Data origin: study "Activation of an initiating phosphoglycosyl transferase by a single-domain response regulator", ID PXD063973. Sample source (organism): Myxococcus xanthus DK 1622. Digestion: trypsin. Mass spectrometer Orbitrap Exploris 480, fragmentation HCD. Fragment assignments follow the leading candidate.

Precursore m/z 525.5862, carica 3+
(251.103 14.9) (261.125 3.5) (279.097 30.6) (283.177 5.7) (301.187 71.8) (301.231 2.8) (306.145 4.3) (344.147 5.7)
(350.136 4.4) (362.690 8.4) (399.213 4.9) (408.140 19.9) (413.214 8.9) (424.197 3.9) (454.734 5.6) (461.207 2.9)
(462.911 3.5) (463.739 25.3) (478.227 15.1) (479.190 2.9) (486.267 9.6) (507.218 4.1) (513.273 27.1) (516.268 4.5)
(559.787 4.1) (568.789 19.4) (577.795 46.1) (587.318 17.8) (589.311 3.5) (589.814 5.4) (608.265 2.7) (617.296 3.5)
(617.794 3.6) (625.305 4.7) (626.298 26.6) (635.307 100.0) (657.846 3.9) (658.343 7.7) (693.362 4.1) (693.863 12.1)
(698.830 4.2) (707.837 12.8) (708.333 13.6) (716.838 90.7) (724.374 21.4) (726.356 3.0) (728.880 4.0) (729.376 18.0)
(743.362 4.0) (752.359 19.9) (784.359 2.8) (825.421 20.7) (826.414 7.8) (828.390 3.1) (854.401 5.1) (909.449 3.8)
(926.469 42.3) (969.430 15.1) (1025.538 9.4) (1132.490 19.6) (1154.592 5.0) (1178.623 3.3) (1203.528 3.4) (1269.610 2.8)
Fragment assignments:
- y3, 301.187
- y5, 486.267
- y6, 587.318
- y7, 724.374
- y7^2, 362.690
- y8, 825.421
- y8^2, 413.214
- y9, 926.469
- y9^2, 463.739
- y10, 1025.538
- y10^2, 513.273
- y11^2, 577.795
- y12, 1269.610
- y12^2, 635.307
- y13^2, 716.838
- y13^3, 478.227
- y14^2, 752.359
- b3, 306.145
- y3-H2O, 283.177
- y9-NH3, 909.449
- y9-H2O^2, 454.734
- y11-H2O^2, 568.789
- y12-H2O^2, 626.298
- y13-H2O^2, 707.837
- internal YD-CO, 251.103
- internal YD, 279.097
- internal DEV, 344.147
- internal AYD, 350.136
- internal YDE, 408.140
- internal HTGQ, 424.197
- y13-H2O^2+i, 708.333
Shortlist:
#1 AAYDEVTTHTGQPGK, 0.99
Formula: C67H103N19O25; Mass error: -0.3 ppm; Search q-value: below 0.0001; From protein: Phosphatidylserine decarboxylase proenzyme (psd, Q1D614); Position in protein: 210-224; Organism: Myxococcus xanthus; Order not fixed by the main ion series: G11-Q12, P13-K15